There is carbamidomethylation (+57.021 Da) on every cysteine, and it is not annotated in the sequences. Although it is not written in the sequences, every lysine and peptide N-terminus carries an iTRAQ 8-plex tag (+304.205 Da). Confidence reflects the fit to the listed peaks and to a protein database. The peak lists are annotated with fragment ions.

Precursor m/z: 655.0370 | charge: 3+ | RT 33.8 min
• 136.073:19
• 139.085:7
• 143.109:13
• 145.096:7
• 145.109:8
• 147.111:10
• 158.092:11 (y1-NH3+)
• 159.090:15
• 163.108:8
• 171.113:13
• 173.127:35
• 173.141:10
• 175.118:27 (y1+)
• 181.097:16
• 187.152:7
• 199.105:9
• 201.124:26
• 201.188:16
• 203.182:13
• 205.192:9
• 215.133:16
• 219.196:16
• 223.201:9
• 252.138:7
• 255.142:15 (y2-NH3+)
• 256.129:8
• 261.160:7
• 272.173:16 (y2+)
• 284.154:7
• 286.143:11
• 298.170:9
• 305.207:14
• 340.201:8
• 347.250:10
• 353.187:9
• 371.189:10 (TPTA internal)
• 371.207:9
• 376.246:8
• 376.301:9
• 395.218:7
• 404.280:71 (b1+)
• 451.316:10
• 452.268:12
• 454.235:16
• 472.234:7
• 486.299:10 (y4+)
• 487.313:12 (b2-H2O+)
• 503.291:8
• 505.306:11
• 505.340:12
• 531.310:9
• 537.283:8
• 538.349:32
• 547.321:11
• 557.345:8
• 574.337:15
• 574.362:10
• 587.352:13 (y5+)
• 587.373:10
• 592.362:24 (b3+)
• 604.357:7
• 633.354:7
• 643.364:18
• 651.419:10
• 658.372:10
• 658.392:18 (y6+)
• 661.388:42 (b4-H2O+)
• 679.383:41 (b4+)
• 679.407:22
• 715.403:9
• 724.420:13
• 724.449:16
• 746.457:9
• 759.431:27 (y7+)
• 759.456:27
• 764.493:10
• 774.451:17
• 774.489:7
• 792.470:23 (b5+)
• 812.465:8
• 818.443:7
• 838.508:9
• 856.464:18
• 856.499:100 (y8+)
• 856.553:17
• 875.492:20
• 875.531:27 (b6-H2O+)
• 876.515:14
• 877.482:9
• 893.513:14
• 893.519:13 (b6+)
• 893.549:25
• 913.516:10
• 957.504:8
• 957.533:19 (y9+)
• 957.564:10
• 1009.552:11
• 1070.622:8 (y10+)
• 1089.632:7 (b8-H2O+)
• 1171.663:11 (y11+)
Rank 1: VTSSITITPTATTLPR
ID confidence: confident
Mods: only the fixed ones; Formula: C79[13C]7H151N22[15N]O28; Calculated monoisotopic mass: 1962.1304 Da; Precursor mass error: -21.0 ppm; Backbone bonds with an ion: 13 of 15; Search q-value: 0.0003; Protein match: Cortactin-binding protein-2 N-terminal domain-containing protein (FILIP1L, A0ABI7XM41); Residues: 1104-1119; Species: Felis catus; Observed mass: 1962.089 Da

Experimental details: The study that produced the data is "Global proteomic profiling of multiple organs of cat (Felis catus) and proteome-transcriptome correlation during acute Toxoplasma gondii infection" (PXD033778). Taxon: Felis catus. Sample conditions: time: 7 days post-infection. The proteins were cleaved with trypsin. Spectra from TripleTOF 5600.